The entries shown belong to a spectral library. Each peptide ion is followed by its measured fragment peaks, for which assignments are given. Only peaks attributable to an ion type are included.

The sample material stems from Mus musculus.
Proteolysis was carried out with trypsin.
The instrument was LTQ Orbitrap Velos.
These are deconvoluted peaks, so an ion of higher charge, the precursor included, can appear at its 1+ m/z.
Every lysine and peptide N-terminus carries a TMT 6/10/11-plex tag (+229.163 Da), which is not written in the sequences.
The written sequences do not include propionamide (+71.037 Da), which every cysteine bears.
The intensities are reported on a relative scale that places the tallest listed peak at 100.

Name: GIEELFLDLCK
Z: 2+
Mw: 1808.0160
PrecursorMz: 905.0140
peak_list:
  - [230.168, 100, "intact tag"]
  - [658.355, 70, "b4"]
  - [1146.616, 68, "b8"]
  - [771.439, 57, "b5"]
  - [1809.008, 48, "parent"]
  - [663.400, 47, "y3"]
  - [918.507, 42, "b6"]
  - [376.272, 40, "y1"]
  - [529.314, 36, "b3"]
  - [550.316, 35, "y2"]
  - [287.189, 34, "b1"]
  - [372.277, 32, "a2"]
  - [778.427, 25, "y4"]
  - [400.271, 24, "b2"]
  - [1038.579, 23, "y6"]
  - [630.361, 22, "a4"]
  - [891.514, 18, "y5"]
  - [890.515, 12, "a6"]
  - [743.449, 12, "a5"]
  - [1259.687, 11, "b9"]
  - [120.079, 10, "F immonium"]
  - [1031.596, 9, "b7"]
  - [501.318, 9, "a3"]
  - [1151.663, 9, "y7"]
  - [259.194, 8, "a1"]
  - [1409.755, 5, "y9"]
  - [1003.590, 5, "a7"]
  - [243.131, 4, "internal-IE"]
Probability correct: 0.99